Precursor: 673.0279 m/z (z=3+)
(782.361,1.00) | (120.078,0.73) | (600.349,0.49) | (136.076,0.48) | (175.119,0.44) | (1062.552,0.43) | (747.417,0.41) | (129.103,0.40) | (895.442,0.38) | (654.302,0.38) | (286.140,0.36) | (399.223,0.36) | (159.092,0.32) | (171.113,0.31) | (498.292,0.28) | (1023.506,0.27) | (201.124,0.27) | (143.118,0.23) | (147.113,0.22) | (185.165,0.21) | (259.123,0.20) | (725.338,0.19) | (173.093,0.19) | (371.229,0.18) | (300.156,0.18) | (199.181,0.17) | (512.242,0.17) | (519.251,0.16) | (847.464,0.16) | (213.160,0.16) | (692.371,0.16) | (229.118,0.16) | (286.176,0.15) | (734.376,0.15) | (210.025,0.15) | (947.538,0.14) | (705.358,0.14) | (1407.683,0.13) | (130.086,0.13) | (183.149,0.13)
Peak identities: 175.12 y1 +R | 654.30 y6 | 725.34 y7 +A | 782.36 y8 +G | 895.44 y9 +I | 1023.51 y11 +GA | 171.11 b2 +VA | 286.14 b3 +D | 399.22 b4 +I | 498.29 b5 +V | 143.12 a2 | 371.23 a4 | 185.17 int IV-28 | 201.12 int DI-28 | 213.16 int IV | 229.12 int DI | 300.16 int ADI | 136.08 Imm-Y
Proposed peptide: VADIVIPSAQGAIGAGGMAYR, probability 0.99
PTMs: none
Mass error: +7.7 ppm
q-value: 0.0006
Precursor neutral mass: 2016.062 Da

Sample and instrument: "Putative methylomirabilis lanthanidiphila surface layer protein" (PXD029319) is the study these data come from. The biological source of the sample is Candidatus Methylomirabilis lanthanidiphila. The sample: material: enriched S-layer patches from bioreactor enrichment culture; medium: nitrite mineral medium with methane; extract: S-layer enrichment (SDS boiling, ultracentrifugation). Proteolysis was carried out with trypsin. Acquired on Q Exactive.